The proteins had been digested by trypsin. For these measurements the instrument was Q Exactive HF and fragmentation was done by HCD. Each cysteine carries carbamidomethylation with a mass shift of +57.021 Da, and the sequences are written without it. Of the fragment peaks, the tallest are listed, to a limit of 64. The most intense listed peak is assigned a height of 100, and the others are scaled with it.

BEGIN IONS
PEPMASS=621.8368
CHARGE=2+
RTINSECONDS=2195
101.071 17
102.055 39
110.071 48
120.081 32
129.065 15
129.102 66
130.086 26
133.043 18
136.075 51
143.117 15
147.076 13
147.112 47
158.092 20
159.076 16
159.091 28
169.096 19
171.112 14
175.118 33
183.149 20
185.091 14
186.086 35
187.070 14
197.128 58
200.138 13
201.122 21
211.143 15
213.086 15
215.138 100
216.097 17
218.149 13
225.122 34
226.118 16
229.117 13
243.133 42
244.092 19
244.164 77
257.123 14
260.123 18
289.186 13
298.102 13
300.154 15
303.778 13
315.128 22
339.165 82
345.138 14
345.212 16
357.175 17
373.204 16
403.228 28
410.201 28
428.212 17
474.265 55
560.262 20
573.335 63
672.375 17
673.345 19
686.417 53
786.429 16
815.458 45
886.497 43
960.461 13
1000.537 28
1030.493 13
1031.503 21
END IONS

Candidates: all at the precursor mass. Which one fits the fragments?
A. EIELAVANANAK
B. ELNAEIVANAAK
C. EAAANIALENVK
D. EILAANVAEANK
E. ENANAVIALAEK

Which one? B, ELNAEIVANAAK. b and y ions with a match: 5 for A, 13 for B, 1 for C, 3 for D and 3 for E.

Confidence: 0.99
Peak labels:
102.055,a1
129.102,y1-H2O
130.086,y1-NH3
143.117,int(VA-CO)
147.112,y1
158.092,int(NA-CO)
171.112,int(VA)
186.086,int(NA)
200.138,y2-H2O
201.122,y2-NH3
215.138,a2
218.149,y2
225.122,b2-H2O
243.133,b2
257.123,int(ANA)
289.186,y3
315.128,int(NAE)
339.165,b3-H2O
357.175,b3
403.228,y4
410.201,b4-H2O
428.212,b4
474.265,y5
573.335,y6
686.417,y7
815.458,y8
886.497,y9
1000.537,y10